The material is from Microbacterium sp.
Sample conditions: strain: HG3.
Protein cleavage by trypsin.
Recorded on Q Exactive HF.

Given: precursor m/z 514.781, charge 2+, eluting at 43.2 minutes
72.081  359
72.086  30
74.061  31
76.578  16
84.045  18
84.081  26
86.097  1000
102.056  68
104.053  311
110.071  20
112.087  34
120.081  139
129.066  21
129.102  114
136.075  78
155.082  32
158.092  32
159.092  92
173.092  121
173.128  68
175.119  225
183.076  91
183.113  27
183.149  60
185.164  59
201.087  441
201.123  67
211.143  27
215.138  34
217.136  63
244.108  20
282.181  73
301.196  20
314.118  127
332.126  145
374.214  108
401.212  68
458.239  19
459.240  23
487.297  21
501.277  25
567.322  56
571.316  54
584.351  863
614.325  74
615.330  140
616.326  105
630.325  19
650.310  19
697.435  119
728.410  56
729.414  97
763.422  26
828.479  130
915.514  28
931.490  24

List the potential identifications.
EAMLPIAQR, 0.99

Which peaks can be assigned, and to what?
175.119  y1+
374.214  y3+
487.297  y4+
584.351  y5+
697.435  y6+
828.479  y7+
201.087  b2+
332.126  b3+
158.092  y1-NH3+
567.322  y5-NH3+
183.076  b2-H2O+
314.118  b3-H2O+
102.056  a1+
173.092  a2+
183.149  LP-CO internal
211.143  LP internal
282.181  PIA internal
84.045  imm(E-H2O)
86.097  imm(L/I)
104.053  imm(M)
112.087  imm(R-NH3)

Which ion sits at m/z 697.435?
The ion y6+ accounts for m/z 697.435: the last 6 residues (LPIAQR), charge 1+.

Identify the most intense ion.
The ion observed at m/z 86.097 is imm(L/I). It represents the immonium ion of leucine or isoleucine.